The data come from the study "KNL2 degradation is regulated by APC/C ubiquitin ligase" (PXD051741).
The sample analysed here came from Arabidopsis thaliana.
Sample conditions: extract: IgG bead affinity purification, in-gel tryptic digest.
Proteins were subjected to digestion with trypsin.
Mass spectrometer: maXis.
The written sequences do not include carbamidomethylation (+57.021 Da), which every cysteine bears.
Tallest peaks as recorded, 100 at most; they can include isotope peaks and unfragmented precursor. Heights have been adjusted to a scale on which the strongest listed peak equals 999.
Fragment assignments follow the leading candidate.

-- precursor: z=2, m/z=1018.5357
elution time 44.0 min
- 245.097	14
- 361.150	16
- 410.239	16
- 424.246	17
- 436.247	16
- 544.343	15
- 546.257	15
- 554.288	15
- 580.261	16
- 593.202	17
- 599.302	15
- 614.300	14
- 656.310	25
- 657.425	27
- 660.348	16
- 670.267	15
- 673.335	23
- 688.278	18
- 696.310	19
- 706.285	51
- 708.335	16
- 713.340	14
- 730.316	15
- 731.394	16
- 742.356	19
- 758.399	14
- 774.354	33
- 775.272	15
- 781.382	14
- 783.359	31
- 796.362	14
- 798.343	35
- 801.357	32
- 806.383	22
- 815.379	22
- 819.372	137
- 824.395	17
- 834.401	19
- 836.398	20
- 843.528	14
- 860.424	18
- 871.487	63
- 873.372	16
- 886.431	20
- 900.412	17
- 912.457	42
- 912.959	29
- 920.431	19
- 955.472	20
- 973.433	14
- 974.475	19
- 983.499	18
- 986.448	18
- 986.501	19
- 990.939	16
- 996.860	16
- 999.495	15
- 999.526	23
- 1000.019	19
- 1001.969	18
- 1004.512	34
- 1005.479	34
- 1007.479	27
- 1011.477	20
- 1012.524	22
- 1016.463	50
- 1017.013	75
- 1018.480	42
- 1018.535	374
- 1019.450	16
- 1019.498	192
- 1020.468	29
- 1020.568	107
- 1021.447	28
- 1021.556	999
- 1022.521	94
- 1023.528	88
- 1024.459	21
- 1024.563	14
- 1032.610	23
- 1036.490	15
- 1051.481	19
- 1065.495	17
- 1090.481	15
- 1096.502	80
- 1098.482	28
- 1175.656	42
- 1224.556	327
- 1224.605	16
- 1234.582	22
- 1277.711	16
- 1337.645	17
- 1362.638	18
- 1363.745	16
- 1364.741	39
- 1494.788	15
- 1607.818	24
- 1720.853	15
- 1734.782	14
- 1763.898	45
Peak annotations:
y_5: 544.34
y_6: 657.43
y_8: 843.53
y_12: 1175.66
y_14: 1363.75
y_15: 1494.79
y_18(2+): 912.46
b_6: 673.34
b_10: 1005.48
y_17-NH3(2+): 860.42
b_4-H2O: 410.24
b_6-NH3: 656.31
b_7-H2O: 742.36
b_9-H2O: 900.41
b_14-NH3: 1362.64
p(2+): 1018.54
y_18(2+) isotope: 912.96
Top hit: VLSQNMSTGSTSSVLQVAVK (good)
PTMs: none; Chemical formula: C85H150N24O31S; Precursor mass error: -2.5 ppm; Intensity explained: 17%; Backbone bonds with an ion: 8 of 19; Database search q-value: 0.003; Measured neutral mass: 2035.057 Da; Termini: one end was not made by the enzyme; Order taken from the database: V1-L2, S3-N5, S7-T8, G9-S10, T11-S12, S13-V14, Q16-K20